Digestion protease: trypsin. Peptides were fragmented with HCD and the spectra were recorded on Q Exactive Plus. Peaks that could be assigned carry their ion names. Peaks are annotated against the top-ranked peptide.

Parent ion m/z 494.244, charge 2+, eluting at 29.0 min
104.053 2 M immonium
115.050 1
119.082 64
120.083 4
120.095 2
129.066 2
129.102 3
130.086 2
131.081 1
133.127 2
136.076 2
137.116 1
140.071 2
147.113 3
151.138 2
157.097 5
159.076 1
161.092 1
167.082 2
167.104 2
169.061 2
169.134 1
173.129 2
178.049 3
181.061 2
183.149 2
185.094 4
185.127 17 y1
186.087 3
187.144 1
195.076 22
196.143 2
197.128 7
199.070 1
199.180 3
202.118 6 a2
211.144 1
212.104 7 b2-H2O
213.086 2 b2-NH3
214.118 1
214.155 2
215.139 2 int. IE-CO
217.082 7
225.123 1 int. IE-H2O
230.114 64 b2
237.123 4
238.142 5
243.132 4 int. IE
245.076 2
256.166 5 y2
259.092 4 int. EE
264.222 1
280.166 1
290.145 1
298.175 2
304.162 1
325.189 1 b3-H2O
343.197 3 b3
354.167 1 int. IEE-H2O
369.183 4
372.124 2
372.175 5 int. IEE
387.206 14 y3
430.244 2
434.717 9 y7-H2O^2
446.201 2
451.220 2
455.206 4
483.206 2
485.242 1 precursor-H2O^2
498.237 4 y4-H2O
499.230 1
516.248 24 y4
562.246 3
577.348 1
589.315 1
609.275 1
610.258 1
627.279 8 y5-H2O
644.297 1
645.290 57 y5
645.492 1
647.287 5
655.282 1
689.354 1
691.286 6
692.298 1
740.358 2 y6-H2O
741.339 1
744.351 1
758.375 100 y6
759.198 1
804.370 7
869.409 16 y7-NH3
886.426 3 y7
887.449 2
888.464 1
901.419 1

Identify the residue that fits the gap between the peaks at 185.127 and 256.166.
A gap of 71.039 fits alanine (A), residue mass 71.037.

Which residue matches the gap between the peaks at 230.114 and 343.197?
They sit 113.083 apart, and that matches leucine or isoleucine (L/I) (residue mass 113.084).

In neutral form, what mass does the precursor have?
The calculation (m/z − 1.00728) × 2 returns 986.473 Da.

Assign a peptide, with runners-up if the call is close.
{"TQIEEMAR(+10)": "firm, 99%"}

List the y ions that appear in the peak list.
y1, y2, y3, y4, y5, y6 and y7.

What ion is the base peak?
m/z 758.375 = y6; the last 6 residues (IEEMAR), charge 1+.